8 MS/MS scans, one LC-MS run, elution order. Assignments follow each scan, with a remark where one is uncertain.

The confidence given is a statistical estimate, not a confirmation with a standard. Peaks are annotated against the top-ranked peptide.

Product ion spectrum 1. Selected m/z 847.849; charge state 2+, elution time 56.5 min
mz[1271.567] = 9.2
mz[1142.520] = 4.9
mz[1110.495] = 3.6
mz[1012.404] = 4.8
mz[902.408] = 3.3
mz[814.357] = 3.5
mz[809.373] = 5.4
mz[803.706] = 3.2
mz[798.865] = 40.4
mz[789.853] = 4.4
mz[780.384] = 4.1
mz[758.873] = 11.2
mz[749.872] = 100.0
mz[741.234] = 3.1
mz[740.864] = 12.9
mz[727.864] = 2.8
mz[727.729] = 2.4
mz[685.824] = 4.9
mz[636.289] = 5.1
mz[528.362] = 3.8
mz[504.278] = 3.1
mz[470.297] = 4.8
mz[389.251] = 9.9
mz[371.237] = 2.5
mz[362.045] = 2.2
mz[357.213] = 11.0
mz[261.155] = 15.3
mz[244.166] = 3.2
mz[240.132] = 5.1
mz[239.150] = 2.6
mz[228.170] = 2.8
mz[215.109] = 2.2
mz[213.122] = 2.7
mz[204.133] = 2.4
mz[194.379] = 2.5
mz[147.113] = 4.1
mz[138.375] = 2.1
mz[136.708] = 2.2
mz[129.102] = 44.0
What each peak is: 147.113 y1 +K, 204.133 y2 +G, 261.155 y3 +G, 389.251 y4 +K, 504.278 y5 +D, 228.170 b2 +KV, 357.213 b3 +E, 470.297 b4 +L, 129.102 y1-H2O, 371.237 y4-H2O, 798.865 parent-H3PO4^2
Best candidate: KVELS(ph)ES(ph)EEDKGGK, probability 0.99
Formula: C63H109N17O33P2
Stretches of unproven order: K1-V2, S5-E9

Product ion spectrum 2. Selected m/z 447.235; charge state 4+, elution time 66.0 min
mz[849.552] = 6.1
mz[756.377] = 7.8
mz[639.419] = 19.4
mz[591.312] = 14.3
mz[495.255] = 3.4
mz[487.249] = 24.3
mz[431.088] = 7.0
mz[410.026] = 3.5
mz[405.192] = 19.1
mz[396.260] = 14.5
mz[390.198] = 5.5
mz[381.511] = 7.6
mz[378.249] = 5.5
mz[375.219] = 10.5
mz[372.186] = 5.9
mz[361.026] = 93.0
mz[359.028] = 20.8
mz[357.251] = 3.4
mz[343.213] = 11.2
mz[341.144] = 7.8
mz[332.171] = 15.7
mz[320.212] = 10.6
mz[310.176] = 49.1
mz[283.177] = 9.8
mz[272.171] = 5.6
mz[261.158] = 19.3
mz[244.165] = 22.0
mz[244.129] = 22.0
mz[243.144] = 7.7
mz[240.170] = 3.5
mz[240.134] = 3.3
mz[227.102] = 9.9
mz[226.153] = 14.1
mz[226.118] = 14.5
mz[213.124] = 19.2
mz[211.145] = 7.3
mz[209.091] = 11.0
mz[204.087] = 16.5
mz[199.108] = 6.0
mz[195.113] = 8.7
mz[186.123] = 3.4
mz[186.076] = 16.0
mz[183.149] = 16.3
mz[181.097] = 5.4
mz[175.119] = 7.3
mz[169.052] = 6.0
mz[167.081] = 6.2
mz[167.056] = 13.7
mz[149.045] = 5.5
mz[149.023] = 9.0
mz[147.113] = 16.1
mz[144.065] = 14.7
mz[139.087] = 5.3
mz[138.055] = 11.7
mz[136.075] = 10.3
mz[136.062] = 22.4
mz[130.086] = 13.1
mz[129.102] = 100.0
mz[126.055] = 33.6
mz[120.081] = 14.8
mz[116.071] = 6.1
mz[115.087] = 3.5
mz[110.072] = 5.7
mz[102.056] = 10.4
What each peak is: 147.113 y1 +K, 261.158 y2 +N, 390.198 y3 +E, 487.249 y4 +P, 244.129 y4^2, 129.102 b2^2 +KK, 130.086 y1-NH3, 243.144 y2-H2O, 372.186 y3-H2O, 240.170 b2-NH3, 341.144 internal PEN, 102.056 imm(E)
Best candidate: KKPDS(ph)PPKVLEPENK, probability 0.90
Formula: C76H129N20O27P
Stretches of unproven order: P3-E11

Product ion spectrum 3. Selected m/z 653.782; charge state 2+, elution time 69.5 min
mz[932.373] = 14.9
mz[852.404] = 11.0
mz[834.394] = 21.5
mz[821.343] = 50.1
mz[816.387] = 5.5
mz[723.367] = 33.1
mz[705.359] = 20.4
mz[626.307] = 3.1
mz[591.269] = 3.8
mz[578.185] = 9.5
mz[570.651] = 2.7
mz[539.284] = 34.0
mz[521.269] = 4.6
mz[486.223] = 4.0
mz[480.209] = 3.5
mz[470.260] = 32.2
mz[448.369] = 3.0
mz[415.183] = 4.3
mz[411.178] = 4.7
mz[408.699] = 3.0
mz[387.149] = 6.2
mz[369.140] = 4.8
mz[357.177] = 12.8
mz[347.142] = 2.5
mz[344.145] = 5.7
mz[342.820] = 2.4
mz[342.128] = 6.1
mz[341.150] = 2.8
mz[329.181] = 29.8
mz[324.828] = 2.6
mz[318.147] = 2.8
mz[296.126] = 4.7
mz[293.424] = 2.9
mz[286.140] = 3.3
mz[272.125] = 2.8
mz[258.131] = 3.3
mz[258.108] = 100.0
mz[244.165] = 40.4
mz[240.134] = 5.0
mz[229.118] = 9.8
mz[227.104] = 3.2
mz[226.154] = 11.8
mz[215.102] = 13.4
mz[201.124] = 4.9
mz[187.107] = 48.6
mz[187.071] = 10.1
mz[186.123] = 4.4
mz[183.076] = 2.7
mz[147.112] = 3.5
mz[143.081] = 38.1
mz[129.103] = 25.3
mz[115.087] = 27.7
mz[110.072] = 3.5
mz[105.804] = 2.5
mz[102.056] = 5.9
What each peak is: 147.112 y1 +K, 244.165 y2 +P, 470.260 y4 +PE, 821.343 y7 +PSS(ph), 411.178 y7^2, 143.081 b2 +AA, 258.108 b3 +D, 357.177 b4 +V, 486.223 b5 +E, 129.103 y1-H2O, 226.154 y2-H2O, 539.284 y5-H3PO4, 723.367 y7-H3PO4, 852.404 y8-H3PO4, 932.373 y8-H2O, 115.087 a2, 329.181 a4, 187.071 internal AD, 187.107 internal DV-CO, 201.124 internal VE-CO, 215.102 internal DV, 227.104 internal EP, 229.118 internal VE, 286.140 internal ADV, 344.145 internal DVE, 415.183 internal ADVE, 578.185 internal PSS(ph)PE, 102.056 imm(E)
Best candidate: AADVEPSS(ph)PEPK, probability 0.95
Formula: C52H84N13O24P
Stretches of unproven order: P6-S8, P9-E10

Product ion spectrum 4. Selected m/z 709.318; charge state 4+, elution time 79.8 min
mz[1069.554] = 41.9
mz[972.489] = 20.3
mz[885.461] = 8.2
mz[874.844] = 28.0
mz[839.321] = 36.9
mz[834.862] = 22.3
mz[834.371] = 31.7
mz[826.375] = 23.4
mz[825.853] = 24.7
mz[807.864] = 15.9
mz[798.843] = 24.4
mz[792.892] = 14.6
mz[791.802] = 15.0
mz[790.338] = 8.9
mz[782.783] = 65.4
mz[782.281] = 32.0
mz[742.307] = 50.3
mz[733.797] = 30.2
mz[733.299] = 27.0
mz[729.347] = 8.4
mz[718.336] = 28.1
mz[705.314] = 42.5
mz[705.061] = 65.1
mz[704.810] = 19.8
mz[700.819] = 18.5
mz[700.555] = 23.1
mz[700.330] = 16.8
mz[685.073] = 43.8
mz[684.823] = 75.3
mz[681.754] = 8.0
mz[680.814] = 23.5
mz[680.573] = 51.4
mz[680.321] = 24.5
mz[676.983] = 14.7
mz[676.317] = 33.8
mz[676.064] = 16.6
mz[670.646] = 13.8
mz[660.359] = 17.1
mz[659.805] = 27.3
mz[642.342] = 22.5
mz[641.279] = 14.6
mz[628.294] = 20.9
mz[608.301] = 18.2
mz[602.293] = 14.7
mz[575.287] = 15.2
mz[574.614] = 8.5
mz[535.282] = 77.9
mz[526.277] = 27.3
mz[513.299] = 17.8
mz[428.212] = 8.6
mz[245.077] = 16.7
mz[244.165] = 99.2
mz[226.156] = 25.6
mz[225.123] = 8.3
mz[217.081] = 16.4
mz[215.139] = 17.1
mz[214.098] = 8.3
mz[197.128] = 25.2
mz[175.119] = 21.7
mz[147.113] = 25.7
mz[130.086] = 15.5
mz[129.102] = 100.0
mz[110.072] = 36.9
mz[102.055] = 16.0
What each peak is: 147.113 y1 +K, 244.165 y2 +P, 513.299 y5 +APT, 642.342 y6 +E, 885.461 y8 +DK, 972.489 y9 +S, 1069.554 y10 +P, 535.282 y10^2, 792.892 y15^2, 574.614 y16^3 +H, 608.301 y17^3 +T, 680.321 y19^3 +SE, 129.102 y1-H2O, 130.086 y1-NH3, 226.156 y2-H2O, 526.277 y10-H2O^2, 641.279 b12-H3PO4^2, 681.754 b12-NH3^2, 742.307 b14-H3PO4^2, 782.281 b14-H2O^2, 782.783 b14-NH3^2, 798.843 b15-H3PO4^2, 839.321 b15-NH3^2, 834.371 b16-H3PO4^2, 874.844 b16-NH3^2, 684.823 parent-H3PO4^4, 704.810 parent-H2O^4, 705.061 parent-NH3^4, 217.081 internal SE, 428.212 internal PSDK, 628.294 internal PSDKEA, 102.055 imm(E), 110.072 imm(H), 685.073 parent-H3PO4^4 M+1, 705.314 parent-NH3^4 M+1
Best candidate: QRGS(ph)ETGSETHESDLAPSDKEAPTPK, probability 0.35 / QRGSETGS(ph)ETHESDLAPSDKEAPTPK, probability 0.30 / QRGSET(ph)GSETHESDLAPSDKEAPTPK, probability 0.20 / QRGSETGSET(ph)HESDLAPSDKEAPTPK, probability 0.10
Localization is not certain.

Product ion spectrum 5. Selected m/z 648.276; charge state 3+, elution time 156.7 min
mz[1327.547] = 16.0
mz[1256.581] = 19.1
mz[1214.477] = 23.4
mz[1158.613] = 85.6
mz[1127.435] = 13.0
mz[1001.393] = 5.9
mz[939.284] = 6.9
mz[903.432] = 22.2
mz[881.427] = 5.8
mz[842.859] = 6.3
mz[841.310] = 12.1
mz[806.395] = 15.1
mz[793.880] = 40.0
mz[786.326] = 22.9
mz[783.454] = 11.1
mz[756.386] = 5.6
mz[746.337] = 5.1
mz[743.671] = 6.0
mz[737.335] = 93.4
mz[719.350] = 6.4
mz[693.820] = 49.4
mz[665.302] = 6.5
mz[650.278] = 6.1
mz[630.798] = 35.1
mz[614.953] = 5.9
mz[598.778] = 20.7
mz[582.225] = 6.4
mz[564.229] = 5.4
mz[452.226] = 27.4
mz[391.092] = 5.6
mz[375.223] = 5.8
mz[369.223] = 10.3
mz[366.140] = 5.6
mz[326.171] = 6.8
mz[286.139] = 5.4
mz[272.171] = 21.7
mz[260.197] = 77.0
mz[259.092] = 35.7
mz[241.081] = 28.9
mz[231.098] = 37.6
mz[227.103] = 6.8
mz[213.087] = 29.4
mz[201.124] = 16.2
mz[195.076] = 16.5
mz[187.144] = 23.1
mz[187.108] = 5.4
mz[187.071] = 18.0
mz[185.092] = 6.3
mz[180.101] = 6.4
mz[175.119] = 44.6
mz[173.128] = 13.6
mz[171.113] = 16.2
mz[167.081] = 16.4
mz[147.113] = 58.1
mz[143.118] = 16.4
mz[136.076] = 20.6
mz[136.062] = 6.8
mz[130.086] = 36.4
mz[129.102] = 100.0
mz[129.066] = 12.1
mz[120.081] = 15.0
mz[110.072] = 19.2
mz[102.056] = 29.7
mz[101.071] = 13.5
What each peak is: 147.113 y1 +K, 260.197 y2 +I, 375.223 y3 +D, 650.278 y5 +C(cam)D, 630.798 y10^2, 786.326 y13^2 +SGS(ph), 842.859 y14^2 +I, 259.092 b2 +EE, 129.102 y1-H2O, 130.086 y1-NH3, 746.337 y6-NH3, 665.302 y11-H3PO4^2, 693.820 y12-H3PO4^2, 737.335 y13-H3PO4^2, 793.880 y14-H3PO4^2, 241.081 b2-H2O, 102.056 a1, 231.098 a2, 173.128 internal IS-CO, 201.124 internal IS, 227.103 internal PE, 391.092 internal C(cam)DD
Best candidate: EEISGS(ph)PERDIC(cam)DDIK, probability 0.99
Formula: C75H124N21O35PS
Stretches of unproven order: S4-S6, P7-I11, C12-D13

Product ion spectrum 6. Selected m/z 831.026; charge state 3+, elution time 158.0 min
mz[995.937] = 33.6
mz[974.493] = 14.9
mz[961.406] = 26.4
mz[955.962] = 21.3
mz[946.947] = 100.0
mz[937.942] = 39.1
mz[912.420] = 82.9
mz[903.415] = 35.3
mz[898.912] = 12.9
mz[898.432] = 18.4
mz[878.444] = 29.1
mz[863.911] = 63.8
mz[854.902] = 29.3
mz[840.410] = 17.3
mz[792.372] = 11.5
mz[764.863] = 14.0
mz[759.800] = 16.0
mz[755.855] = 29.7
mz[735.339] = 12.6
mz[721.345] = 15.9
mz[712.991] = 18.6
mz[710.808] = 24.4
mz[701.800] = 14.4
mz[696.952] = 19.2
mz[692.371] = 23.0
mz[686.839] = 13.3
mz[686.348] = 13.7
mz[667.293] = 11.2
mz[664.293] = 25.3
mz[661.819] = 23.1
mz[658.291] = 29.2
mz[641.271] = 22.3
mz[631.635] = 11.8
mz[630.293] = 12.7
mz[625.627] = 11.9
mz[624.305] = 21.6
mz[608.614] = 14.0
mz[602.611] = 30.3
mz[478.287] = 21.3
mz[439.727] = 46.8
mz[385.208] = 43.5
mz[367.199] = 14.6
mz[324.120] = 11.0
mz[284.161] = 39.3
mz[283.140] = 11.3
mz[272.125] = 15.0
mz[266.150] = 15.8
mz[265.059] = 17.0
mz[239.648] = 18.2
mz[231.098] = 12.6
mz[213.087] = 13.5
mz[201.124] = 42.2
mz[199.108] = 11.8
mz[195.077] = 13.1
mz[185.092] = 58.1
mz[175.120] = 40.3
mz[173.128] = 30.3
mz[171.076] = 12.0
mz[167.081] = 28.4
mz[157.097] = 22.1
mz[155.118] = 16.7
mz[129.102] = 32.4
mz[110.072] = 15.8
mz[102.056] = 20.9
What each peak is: 175.120 y1 +R, 478.287 y3 +FR, 239.648 y3^2, 878.444 y7, 439.727 y7^2, 630.293 y10^2 +HED, 686.839 y11^2 +L, 201.124 b2 +LS, 721.345 y12-H3PO4^2, 764.863 y13-H3PO4^2, 863.911 y15-H3PO4^2, 995.937 y17-H3PO4^2, 284.161 b3-H2O, 385.208 b4-H2O, 173.128 a2, 272.125 internal DGV, 102.056 imm(E), 110.072 imm(H)
Best candidate: LSTTPS(ph)PTSS(ph)LHEDGVEDFRR, probability 0.50 / LSTT(ph)PSPTSS(ph)LHEDGVEDFRR, probability 0.20 / LST(ph)TPSPTSS(ph)LHEDGVEDFRR, probability 0.15
Localization is not certain.

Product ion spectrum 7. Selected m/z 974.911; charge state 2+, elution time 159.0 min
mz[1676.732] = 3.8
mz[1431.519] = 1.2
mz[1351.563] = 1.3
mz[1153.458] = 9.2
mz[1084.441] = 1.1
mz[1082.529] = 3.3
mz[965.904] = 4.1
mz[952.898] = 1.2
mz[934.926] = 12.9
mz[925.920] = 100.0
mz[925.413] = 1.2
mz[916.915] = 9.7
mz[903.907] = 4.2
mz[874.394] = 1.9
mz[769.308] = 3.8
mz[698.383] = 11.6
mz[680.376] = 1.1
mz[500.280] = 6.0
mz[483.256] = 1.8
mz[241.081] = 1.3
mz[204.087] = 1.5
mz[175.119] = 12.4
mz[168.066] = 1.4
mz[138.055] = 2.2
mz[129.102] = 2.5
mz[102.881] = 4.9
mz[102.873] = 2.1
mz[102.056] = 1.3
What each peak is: 175.119 y1 +R, 500.280 y4 +PLD, 698.383 y6 +PT, 769.308 b6, 1084.441 b9 +PSM, 483.256 y4-NH3, 680.376 y6-H2O, 1082.529 y10-H3PO4, 1153.458 b10-H3PO4, 1351.563 b12-H3PO4, 1431.519 b12-H2O, 1676.732 b15-H3PO4, 925.920 parent-H3PO4^2, 965.904 parent-H2O^2
Best candidate: MSC(cam)FSRPSMS(ph)PTPLDR, probability 0.90
Formula: C77H126N23O28PS3
Stretches of unproven order: M1-R6, P7-M9, P11-T12, P13-D15

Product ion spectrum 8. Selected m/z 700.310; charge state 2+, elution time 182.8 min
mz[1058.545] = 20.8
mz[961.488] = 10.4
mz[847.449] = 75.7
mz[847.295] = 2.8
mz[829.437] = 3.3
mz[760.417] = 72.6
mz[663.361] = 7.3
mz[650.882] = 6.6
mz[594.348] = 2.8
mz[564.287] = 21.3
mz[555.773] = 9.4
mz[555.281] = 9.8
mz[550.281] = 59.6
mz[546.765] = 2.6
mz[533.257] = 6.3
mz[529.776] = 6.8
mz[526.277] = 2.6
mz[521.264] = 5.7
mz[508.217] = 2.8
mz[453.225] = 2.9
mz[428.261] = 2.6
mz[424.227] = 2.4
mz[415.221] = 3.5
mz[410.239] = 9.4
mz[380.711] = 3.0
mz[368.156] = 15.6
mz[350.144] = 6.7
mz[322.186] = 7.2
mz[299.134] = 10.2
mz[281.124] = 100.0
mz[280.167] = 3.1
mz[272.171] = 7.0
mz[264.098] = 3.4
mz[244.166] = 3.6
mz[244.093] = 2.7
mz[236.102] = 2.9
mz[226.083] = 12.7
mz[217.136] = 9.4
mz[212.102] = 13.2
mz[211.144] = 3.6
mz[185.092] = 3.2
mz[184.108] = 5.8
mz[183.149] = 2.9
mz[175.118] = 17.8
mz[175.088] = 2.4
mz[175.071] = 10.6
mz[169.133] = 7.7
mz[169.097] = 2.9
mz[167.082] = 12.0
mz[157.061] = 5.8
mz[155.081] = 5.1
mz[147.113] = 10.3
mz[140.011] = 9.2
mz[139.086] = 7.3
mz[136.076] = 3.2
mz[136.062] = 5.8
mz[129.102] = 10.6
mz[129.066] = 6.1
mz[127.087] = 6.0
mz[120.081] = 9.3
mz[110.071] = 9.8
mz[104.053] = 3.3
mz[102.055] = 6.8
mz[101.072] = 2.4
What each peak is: 175.118 y1 +R, 322.186 y2 +F, 453.225 y3 +M, 550.281 y4 +P, 663.361 y5 +L, 760.417 y6 +P, 380.711 y6^2, 847.449 y7 +S, 424.227 y7^2, 961.488 y8 +N, 1058.545 y9 +P, 529.776 y9^2, 175.071 b2 +SS, 533.257 y4-NH3, 829.437 y7-H2O, 415.221 y7-H2O^2, 521.264 y9-NH3^2, 564.287 y10-H3PO4^2, 157.061 b2-H2O, 244.093 b3-H3PO4, 167.082 internal SP-H2O, 183.149 internal PL-CO, 184.108 internal PN-CO, 185.092 internal SP, 211.144 internal PL, 212.102 internal PN, 281.124 internal PNS-H2O, 299.134 internal PNS, 104.053 imm(M), 120.081 imm(F)
Best candidate: SSS(ph)PNSPLPMFR, probability 0.99
Formula: C57H91N16O21PS
Stretches of unproven order: none

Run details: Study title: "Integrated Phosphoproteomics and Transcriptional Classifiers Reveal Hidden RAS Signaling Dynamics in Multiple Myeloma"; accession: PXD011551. Organism: Homo sapiens. Experimental condition: health: multiple myeloma; strain: AMO-1; extract: phosphopeptide enrichment (Fe3+-IMAC). Protein cleavage by trypsin. Instrument = Q Exactive Plus; fragmentation = HCD.